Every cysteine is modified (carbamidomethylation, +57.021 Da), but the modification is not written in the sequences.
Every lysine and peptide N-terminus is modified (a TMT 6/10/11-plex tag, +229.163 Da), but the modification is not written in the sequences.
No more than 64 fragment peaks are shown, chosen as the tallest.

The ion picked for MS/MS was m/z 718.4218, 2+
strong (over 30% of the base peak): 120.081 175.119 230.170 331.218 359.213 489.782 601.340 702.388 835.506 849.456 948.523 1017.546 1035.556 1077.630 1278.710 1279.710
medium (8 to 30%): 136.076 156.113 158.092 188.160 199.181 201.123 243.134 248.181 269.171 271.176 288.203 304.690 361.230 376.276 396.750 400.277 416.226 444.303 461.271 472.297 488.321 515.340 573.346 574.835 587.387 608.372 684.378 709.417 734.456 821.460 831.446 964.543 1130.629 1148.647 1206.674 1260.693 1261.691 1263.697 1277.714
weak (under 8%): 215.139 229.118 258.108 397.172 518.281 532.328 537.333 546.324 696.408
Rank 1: EIETFVSLLR 0.99
Modified residues: only the fixed ones | Monoisotopic mass: 1434.8285 Da | Precursor mass error: +0.4 ppm | Matched intensity: 65% | Cleavages seen: 9 of 9 | Source protein: Inositol 1,4,5-trisphosphate-gated calcium channel ITPR2 (ITPR2, Q14571) | Location: 614-623 | Neutral mass: 1434.829 Da
Explained peaks: imm. F = 120.081, y1-17 = 158.092, y1 = 175.119, SL internal = 201.123, IE-28 internal = 215.139, tag ion = 230.170, IE internal = 243.134, y2-17 = 271.176, y2 = 288.203, a1 = 331.218, b1 = 359.213, a2 = 444.303, b2 = 472.297, y4 = 488.321, a3 = 573.346, y5 = 587.387, b3 = 601.340, b4-18 = 684.378, b4 = 702.388, precursor-18(2+) = 709.417, y6 = 734.456, a5 = 821.460, b5-18 = 831.446, y7 = 835.506, b5 = 849.456, b6 = 948.523, y8 = 964.543, b7-18 = 1017.546, b7 = 1035.556, y9 = 1077.630, b8-18 = 1130.629, b8 = 1148.647

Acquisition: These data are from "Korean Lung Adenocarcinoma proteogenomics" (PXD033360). In terms of species, the sample is from Homo sapiens. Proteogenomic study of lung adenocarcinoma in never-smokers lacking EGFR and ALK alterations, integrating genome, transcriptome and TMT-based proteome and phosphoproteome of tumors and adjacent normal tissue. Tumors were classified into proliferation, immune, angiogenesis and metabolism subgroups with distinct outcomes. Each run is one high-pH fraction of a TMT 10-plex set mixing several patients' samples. Sample conditions: material: lung tissue; clinical group: never-smoker lung adenocarcinoma without EGFR or ALK alteration; extract: tryptic peptides, high-pH reversed-phase fraction, global proteome; fraction: 12. Proteins were subjected to digestion with trypsin. Data were collected with HCD fragmentation on Q Exactive.